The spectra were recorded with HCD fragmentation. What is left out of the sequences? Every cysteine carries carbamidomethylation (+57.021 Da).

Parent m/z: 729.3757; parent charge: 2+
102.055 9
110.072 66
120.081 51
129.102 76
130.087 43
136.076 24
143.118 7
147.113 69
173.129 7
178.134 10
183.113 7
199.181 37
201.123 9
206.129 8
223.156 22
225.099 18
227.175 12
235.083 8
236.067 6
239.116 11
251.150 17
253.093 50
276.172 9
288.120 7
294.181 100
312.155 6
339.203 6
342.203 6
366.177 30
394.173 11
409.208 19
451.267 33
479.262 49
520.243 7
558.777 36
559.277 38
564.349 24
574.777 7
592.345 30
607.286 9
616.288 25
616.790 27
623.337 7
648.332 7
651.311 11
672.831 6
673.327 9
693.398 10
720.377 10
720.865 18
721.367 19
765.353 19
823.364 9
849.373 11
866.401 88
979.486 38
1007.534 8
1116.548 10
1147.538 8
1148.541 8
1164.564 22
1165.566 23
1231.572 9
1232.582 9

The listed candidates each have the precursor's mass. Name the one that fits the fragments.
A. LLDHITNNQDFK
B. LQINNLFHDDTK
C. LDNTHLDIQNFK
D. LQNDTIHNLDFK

Option A. Matched b and y ion counts: 18 for A, 2 for B, 4 for C and 5 for D.

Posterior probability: 99%
What each peak is: 110.07 Imm-H; 120.08 Imm-F; 129.10 y1-H2O; 130.09 y1-NH3; 147.11 y1; 199.18 a2; 223.16 internal HI-CO; 225.10 internal DH-CO; 227.18 b2; 251.15 internal HI; 253.09 internal DH; 276.17 y2-H2O; 294.18 y2; 342.20 b3; 366.18 internal LDH; 409.21 y3; 451.27 a4; 479.26 b4; 520.24 y4-NH3; 558.78 y9++; 559.28 y9++ isotope; 564.35 a5; 592.35 b5; 607.29 y10-H2O++; 616.29 y10++; 616.79 y10++ isotope; 651.31 y5; 672.83 y11++; 673.33 y11++ isotope; 693.40 b6; 720.87 prec-NH3++; 721.37 prec-NH3++ isotope; 765.35 y6; 849.37 y7-NH3; 866.40 y7; 979.49 y8; 1116.55 y9; 1147.54 b10-NH3; 1148.54 b10-NH3 isotope; 1164.56 b10; 1165.57 b10 isotope; 1231.57 y10; 1232.58 y10 isotope